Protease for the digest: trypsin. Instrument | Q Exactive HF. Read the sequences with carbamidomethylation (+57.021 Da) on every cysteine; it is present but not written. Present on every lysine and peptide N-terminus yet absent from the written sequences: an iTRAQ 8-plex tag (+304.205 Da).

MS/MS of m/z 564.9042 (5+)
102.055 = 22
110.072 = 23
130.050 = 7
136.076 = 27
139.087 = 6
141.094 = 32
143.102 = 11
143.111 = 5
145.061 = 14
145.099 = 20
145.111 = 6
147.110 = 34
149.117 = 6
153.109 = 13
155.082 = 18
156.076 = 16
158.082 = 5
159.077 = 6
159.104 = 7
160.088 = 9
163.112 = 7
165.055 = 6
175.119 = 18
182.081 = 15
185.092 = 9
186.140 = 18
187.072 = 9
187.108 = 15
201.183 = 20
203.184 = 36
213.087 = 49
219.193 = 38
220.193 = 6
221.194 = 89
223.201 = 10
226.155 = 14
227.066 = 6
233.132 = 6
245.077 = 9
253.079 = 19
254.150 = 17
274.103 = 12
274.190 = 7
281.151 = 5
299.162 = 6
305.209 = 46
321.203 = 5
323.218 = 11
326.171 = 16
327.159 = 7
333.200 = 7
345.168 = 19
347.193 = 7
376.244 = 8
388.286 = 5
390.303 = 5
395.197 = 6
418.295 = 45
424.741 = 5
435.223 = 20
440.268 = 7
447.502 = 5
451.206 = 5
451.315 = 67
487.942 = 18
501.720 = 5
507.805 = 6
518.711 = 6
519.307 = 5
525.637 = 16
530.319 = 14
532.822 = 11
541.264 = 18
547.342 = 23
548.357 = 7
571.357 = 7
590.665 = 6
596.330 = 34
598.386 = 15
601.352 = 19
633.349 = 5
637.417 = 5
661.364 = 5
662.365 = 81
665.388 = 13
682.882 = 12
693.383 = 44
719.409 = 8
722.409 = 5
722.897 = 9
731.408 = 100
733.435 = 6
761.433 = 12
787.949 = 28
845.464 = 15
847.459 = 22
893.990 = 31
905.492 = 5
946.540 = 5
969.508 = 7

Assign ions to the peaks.
| m/z | ion |
|---|---|
| 175.119 | y1 +R |
| 274.190 | y2 +V |
| 571.357 | y5 +PSI |
| 532.822 | y9++ |
| 601.352 | y10++ +H |
| 682.882 | y11++ +Y |
| 731.408 | y12++ +P |
| 487.942 | y12+++ |
| 787.949 | y13++ +L |
| 525.637 | y13+++ |
| 845.464 | y14++ +D |
| 893.990 | y15++ +P |
| 596.330 | y15+++ |
| 418.295 | b1 +I |
| 547.342 | b2 +E |
| 662.365 | b3 +D |
| 761.433 | b4 +V |
| 905.492 | b6 +SG |
| 722.409 | y12-H2O++ |
| 722.897 | y12-NH3++ |
| 390.303 | a1 |
| 274.103 | internal-SGE |
| 326.171 | internal-PDL |
| 102.055 | imm. E |
| 110.072 | imm. H |
| 136.076 | imm. Y |

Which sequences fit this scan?
IEDVSGEPDLPYHTVHRPSIVR - almost certain

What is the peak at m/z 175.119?
The signal at m/z 175.119 corresponds to y1, namely the last residue (R), charge 1+.

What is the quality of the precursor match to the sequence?
From the calculated m/z, 564.9047, an error of -0.9 ppm follows.

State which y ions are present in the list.
y1, y2, y5, y9, y10, y11, y12, y13, y14 and y15.